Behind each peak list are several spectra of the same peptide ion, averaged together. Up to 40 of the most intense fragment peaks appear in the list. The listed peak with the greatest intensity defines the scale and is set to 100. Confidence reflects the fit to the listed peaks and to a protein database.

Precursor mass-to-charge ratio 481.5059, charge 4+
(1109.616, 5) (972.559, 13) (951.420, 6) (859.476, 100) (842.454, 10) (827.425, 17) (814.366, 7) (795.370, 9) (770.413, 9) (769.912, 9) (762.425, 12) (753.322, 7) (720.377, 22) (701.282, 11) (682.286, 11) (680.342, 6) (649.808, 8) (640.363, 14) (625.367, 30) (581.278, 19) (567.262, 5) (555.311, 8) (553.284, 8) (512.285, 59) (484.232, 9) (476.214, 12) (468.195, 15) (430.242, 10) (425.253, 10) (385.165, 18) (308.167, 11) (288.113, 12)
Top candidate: PTADVC[Carbamidomethyl]GIHIPHISLHR
Match probability: 0.99
Modifications: carbamidomethylation on C6; Chemical formula: C84H135N27O23S; Explained intensity: 91%; Bonds covered: 12 of 16; Residues the ladder does not order: P1-A3, L15-R17
Assignments:
m/z 288.113: int(TAD)
m/z 308.167: int(GIH)
m/z 385.165: b4
m/z 425.253: y3
m/z 430.242: y7^2+
m/z 468.195: int(C[Carbamidomethyl]GIH)
m/z 476.214: b9^2+
m/z 484.232: b5
m/z 512.285: y4
m/z 555.311: y9^2+
m/z 581.278: b11^2+
m/z 625.367: y5
m/z 640.363: y11^2+
m/z 649.808: b12^2+
m/z 701.282: b7
m/z 720.377: y12^2+
m/z 762.425: y6
m/z 769.912: y13^2+
m/z 770.413: y13^2+ iso1
m/z 814.366: b8
m/z 827.425: y14^2+
m/z 842.454: y7-NH3
m/z 859.476: y7
m/z 951.420: b9
m/z 972.559: y8
m/z 1109.616: y9

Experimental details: The sample was taken from Zea mays. Dissociation method: CID.